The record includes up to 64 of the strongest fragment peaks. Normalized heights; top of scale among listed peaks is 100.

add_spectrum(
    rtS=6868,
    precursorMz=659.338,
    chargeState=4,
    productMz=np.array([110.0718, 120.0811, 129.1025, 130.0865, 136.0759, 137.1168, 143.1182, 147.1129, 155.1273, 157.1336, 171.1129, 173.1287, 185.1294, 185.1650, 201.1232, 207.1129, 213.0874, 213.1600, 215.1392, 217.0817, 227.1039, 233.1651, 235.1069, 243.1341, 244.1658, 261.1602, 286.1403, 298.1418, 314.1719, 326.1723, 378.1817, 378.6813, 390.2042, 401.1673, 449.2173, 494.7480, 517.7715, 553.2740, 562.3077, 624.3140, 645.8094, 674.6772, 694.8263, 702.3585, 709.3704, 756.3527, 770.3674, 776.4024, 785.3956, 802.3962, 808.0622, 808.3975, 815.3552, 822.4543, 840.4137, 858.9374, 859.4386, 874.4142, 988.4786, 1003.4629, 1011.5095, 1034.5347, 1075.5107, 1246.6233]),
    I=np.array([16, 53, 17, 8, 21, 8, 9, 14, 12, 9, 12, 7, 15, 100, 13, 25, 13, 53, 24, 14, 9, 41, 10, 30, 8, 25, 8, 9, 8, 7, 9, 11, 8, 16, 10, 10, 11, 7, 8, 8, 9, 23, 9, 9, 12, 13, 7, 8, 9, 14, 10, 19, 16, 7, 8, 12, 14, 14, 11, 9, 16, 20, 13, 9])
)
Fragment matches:
y1: 147.11
y3: 378.18
y4: 449.22
y5: 562.31
y6: 709.37
y7: 822.45
y9: 1034.53
y9^2: 517.77
y11: 1246.62
y18^2: 1011.51
y18^3: 674.68
y21^3: 770.37
y22^3: 808.06
b2: 213.16
y1-H2O: 129.10
y1-NH3: 130.09
y2-NH3: 201.12
a2: 185.17
int LG-CO: 143.12
int LA-CO: 157.13
int LG: 171.11
int LA: 185.13
int DP: 213.09
int PE: 227.10
int IF-CO: 233.17
int IF: 261.16
int LGD: 286.14
int PEV: 326.17
int LGDD: 401.17
immonium H: 110.07
immonium F: 120.08
y22^3 isotope: 808.40
Matches:
1. IVLGDDPEVQHGKPDPDIFLAC[+57.0215]AK - 90%
Modified residues: carbamidomethylation on C22; Calculated mass: 2633.3159 Da; Matched intensity: 61%; Backbone bonds with an ion: 11 of 23; Source protein: Pseudouridine-5'-phosphatase (PUDP, Q08623); Location: 137-160; Taxon: Homo sapiens; Neutral mass: 2633.323 Da; Residues whose order the peaks leave open: I1-V2, G4-D6, P7-K13, P14-D15, P16-D17, C22-A23

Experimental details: Organism: Homo sapiens. Sample conditions: material: formalin-fixed paraffin-embedded tumor tissue; clinical group: diffuse large B-cell lymphoma; mixed: patient tumor and super-SILAC cell line standard; extract: tryptic peptides, strong anion exchange fractionation. The fragmentation method was HCD.